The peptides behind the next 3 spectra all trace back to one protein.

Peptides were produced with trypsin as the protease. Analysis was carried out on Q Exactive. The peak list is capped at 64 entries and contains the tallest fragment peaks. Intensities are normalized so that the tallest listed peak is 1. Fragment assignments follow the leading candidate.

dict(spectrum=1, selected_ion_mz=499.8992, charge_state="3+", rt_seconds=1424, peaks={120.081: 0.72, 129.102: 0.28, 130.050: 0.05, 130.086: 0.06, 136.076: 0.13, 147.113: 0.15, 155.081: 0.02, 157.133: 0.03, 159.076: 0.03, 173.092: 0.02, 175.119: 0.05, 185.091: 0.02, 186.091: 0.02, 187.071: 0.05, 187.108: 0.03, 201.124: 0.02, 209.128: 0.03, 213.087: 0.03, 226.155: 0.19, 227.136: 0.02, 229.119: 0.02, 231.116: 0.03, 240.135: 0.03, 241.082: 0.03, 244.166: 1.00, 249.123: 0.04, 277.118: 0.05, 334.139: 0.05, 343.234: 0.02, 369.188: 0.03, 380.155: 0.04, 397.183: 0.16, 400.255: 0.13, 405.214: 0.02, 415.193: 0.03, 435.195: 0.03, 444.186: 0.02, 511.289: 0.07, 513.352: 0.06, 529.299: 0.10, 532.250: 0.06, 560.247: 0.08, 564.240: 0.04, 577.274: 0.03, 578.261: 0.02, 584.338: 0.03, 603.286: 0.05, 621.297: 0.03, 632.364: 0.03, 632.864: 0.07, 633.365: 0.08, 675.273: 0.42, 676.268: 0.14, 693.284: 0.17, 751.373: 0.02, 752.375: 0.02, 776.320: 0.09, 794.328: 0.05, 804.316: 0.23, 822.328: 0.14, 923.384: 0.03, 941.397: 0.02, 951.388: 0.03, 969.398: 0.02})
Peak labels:
147.113,y1
244.166,y2
343.234,y3
400.255,y4
529.299,y5
415.193,b3
578.261,b4
693.284,b5
822.328,b6
969.398,b7
129.102,y1-18
130.086,y1-17
226.155,y2-18
227.136,y2-17
511.289,y5-18
241.082,b2-18
397.183,b3-18
560.247,b4-18
675.273,b5-18
804.316,b6-18
951.388,b7-18
794.328,a6
941.397,a7
159.076,internal-EG-28
187.071,internal-EG
249.123,internal-EF-28
277.118,internal-EF
334.139,internal-FEG
435.195,internal-RYD
564.240,internal-ERYD
120.081,immonium F
136.076,immonium Y
ID: EERYDEFEGVPK
Confidence: firm

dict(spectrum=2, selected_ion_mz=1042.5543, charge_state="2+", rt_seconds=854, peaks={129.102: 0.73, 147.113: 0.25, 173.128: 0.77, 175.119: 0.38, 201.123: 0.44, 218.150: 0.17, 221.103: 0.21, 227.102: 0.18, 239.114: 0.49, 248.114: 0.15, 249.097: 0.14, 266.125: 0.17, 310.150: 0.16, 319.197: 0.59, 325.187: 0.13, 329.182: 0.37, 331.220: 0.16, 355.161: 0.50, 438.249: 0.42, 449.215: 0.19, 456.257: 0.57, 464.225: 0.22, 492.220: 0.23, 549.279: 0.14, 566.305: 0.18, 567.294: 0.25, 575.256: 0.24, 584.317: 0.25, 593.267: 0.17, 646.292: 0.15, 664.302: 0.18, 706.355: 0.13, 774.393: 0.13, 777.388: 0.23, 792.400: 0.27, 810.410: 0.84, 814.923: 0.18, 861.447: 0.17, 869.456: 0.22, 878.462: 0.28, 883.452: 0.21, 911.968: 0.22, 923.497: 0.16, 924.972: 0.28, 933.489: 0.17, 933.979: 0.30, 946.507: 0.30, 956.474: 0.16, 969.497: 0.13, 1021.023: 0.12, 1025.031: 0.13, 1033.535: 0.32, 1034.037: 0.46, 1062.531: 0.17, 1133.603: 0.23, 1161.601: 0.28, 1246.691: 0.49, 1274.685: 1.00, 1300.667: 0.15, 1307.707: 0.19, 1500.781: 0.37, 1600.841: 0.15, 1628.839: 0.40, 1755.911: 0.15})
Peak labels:
147.113,y1
218.150,y2
319.197,y3
456.257,y4
584.317,y5
810.410,y7
923.497,y8
1307.707,y11
1755.911,y15
878.462,y15^2
201.123,b2
329.182,b3
777.388,b7
933.489,b8
1062.531,b9
1161.601,b10
1274.685,b11
1500.781,b13
1628.839,b14
814.923,b14^2
883.452,b15^2
933.979,b16^2
969.497,b17^2
129.102,y1-18
438.249,y4-18
566.305,y5-18
567.294,y5-17
792.400,y7-18
1133.603,y10-18
869.456,y15-18^2
924.972,b16-18^2
173.128,a2
1246.691,a11
1600.841,a14
1033.535,precursor-18^2
1034.037,precursor-17^2
221.103,internal-HT-18
227.102,internal-PE
239.114,internal-HT
266.125,internal-QH
310.150,internal-HTA
325.187,internal-VQP
355.161,internal-PEQ
449.215,internal-PVHD
492.220,internal-PEQH
593.267,internal-PEQHT
664.302,internal-PEQHTA
ID: TVQPVHDREVLPEQHTAK
Confidence: good

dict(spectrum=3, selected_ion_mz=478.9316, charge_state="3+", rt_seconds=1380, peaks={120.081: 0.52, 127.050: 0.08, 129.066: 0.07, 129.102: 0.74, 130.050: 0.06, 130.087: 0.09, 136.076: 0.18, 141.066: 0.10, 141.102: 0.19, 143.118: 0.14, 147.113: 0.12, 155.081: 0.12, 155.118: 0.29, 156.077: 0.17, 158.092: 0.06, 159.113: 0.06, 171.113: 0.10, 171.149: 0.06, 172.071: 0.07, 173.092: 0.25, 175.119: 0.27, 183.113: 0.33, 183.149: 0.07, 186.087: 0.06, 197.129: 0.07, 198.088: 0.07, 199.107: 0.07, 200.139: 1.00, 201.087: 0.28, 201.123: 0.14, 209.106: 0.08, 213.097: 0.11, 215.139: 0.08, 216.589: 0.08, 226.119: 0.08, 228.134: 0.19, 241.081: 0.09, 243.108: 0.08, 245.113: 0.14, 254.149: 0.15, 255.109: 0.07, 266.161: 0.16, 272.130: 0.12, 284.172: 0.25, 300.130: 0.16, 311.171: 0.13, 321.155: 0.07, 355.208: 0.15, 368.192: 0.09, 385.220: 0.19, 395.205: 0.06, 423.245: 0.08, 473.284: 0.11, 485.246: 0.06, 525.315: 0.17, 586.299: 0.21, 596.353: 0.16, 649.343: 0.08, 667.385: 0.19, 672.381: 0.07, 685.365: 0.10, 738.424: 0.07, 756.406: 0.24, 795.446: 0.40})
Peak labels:
147.113,y1
284.172,y2
355.208,y3
525.315,y5
596.353,y6
667.385,y7
738.424,y8
795.446,y9
228.134,b2
129.102,y1-18
130.087,y1-17
266.161,y2-18
395.205,b5-18
200.139,a2
186.087,internal-GGA
243.108,internal-GGAG
ID: NIGGAGGIGAAAGLAHK
Confidence: firm

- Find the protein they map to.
  Allergen (AA0117_g257, A0A177DTM5, Alternaria alternata).

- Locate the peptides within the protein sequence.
  TVQPVHDREVLPEQHTAK (59-76), EERYDEFEGVPK (191-202), NIGGAGGIGAAAGLAHK (203-219).

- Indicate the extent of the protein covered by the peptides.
  Covered: 47 of 398 residues = 12%.